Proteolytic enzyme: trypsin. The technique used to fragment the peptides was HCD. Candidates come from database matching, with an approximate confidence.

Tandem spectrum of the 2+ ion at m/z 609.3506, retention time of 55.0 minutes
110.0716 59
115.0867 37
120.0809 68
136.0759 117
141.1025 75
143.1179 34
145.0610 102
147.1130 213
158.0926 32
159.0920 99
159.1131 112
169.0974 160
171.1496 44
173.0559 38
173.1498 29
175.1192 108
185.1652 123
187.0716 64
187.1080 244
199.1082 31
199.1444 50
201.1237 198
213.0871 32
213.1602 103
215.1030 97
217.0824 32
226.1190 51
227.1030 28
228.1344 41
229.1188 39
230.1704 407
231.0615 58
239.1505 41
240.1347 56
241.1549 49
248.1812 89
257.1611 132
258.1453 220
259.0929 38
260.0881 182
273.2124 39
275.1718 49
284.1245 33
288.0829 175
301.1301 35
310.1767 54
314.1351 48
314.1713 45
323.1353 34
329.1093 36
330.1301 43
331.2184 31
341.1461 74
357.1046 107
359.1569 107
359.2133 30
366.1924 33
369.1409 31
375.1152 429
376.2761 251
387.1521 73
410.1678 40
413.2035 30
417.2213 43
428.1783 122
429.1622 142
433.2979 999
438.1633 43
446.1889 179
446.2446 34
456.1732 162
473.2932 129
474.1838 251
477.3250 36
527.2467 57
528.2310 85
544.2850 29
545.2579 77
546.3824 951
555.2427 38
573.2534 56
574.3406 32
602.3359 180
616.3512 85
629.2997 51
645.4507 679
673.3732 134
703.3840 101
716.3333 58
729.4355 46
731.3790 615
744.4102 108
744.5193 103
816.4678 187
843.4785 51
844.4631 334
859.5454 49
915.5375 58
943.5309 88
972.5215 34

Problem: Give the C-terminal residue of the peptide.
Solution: Residue: lysine (K).

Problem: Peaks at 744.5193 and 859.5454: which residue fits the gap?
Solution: The separation is 115.0261, consistent with aspartate (D) at residue mass 115.0269.

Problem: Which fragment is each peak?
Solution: {"y1 +K(tmt)": 376.2761, "y2 +G": 433.2979, "y3 +I": 546.3824, "y4 +V": 645.4507, "y5 +V": 744.5193, "y6 +D": 859.5454, "b2 +VS": 187.1080, "b4 +GD": 359.1569, "b5 +D": 474.1838, "b6 +V": 573.2534, "b2-H2O": 169.0974, "b3-H2O": 226.1190, "b4-H2O": 341.1461, "b5-H2O": 456.1732, "b6-H2O": 555.2427, "a2": 159.1131, "a5": 446.1889, "a6": 545.2579, "int. SGD": 260.0881, "int. GDD": 288.0829, "int. DVV": 314.1713, "int. DDV": 330.1301, "int. SGDD": 375.1152, "int. GDDV": 387.1521, "tag ion": 230.1704}

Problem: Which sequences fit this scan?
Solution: VSGDDVVIGK(tmt)
ID confidence: 99%
Runners-up: none

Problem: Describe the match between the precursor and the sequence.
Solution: The calculated m/z equals 609.3506; accordingly, the error equals 0.0 ppm.